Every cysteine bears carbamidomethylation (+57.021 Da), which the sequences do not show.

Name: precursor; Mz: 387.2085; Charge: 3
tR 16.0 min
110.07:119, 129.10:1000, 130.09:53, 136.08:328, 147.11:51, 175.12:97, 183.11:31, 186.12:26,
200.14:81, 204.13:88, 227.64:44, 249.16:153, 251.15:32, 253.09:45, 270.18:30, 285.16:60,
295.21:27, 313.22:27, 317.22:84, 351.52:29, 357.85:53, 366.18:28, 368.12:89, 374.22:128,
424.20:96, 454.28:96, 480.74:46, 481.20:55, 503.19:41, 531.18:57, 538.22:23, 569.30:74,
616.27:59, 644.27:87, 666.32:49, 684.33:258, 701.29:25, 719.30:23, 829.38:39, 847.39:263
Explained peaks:
  110.07 Imm-H
  129.10 y1-H2O
  130.09 y1-NH3
  136.08 Imm-Y
  147.11 y1
  183.11 b2-NH3
  186.12 y2-H2O
  200.14 b2
  204.13 y2
  227.64 y4²⁺
  251.15 int. HL
  253.09 int. N[Deamidated]H
  285.16 y5²⁺
  295.21 b3-H2O
  313.22 b3
  317.22 y3
  366.18 int. N[Deamidated]HL
  368.12 int. DN[Deamidated]H
  424.20 y7²⁺
  454.28 y4
  480.74 y8²⁺
  481.20 int. DN[Deamidated]HL
  531.18 int. YDN[Deamidated]H
  569.30 y5
  666.32 y6-H2O
  684.33 y6
  829.38 y7-H2O
  847.39 y7
Candidate: AKLYDN[Deamidated]HLGK [99%]
Mods: deamidation on N6
Chemical formula: C52H82N14O16
Theoretical neutral mass: 1158.6033 Da
Mass error: +0.3 ppm
Share of listed intensity explained: 81%
Backbone bonds with an ion: 8 of 9
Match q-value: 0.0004
Protein: Myosin-6 (MYH6, P13533)
Organism: Homo sapiens
Measured neutral mass: 1158.604 Da
Stretches of unproven order: A1-K2

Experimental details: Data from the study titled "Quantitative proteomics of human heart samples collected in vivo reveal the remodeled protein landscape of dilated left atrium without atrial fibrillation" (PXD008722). The sample was taken from Homo sapiens. Sample conditions: material: right atrium biopsy; clinical group: mitral valve regurgitation; fraction: 1. The sample was digested using trypsin. The instrument in this experiment was Q Exactive; ions were fragmented by HCD.